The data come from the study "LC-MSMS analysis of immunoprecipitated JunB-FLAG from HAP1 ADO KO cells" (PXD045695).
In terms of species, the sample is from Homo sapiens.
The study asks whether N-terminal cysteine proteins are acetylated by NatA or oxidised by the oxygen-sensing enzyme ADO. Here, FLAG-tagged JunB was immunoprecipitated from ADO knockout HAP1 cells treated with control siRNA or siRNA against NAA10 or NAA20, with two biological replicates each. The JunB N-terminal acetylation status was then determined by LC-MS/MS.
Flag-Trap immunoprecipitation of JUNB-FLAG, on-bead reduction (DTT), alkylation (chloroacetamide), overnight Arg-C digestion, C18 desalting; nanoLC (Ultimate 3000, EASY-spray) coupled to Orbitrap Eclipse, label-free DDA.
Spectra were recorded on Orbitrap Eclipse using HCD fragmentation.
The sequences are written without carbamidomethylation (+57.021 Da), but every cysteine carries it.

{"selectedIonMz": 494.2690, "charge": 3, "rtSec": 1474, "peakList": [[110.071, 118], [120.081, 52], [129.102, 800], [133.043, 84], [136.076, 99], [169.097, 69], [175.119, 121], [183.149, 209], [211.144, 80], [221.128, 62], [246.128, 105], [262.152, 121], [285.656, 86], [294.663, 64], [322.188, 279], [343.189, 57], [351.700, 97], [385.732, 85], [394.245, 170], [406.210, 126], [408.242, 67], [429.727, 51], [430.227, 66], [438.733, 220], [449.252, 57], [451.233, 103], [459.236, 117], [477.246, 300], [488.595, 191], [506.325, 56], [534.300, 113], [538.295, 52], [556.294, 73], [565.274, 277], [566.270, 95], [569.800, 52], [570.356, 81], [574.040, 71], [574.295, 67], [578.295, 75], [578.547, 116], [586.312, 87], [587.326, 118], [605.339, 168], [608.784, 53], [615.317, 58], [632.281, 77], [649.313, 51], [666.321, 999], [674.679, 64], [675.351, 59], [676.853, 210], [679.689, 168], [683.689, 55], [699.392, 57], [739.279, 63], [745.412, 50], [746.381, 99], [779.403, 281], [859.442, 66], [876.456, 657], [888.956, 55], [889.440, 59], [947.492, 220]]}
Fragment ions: 666.321 y5; 876.456 y7; 779.403 y6; 322.188 y2; 565.274 y4; 947.492 y8; 438.733 y7²⁺; 676.853 y12²⁺; 183.149 PI-CO internal; 488.595 parent-NH3³⁺; 605.339 b6; 406.210 b4; 175.119 y1; 587.326 b6-H2O; 534.300 b5; 451.233 y3; 136.076 imm(Y); 351.700 b7²⁺; 211.144 PI internal; 169.097 b2-NH3; 408.242 b8²⁺; 859.442 y7-NH3; 294.663 b6-NH3²⁺; 343.189 b7-NH3²⁺; 538.295 y9²⁺; 120.081 imm(F); 429.727 y7-H2O²⁺
Best candidate: KGGYKAPITNEFR [99%]
Elemental formula: C67H105N19O19
Error: +1.2 ppm
Explained intensity: 56%
Cleavages seen: 10 of 12
Protein: Nuclear protein AMMECR1 (AMMECR1, Q9Y4X0)
Location: 277-289
Taxon: Homo sapiens
Neutral mass: 1479.785 Da
Order not fixed by the main ion series: G2-Y4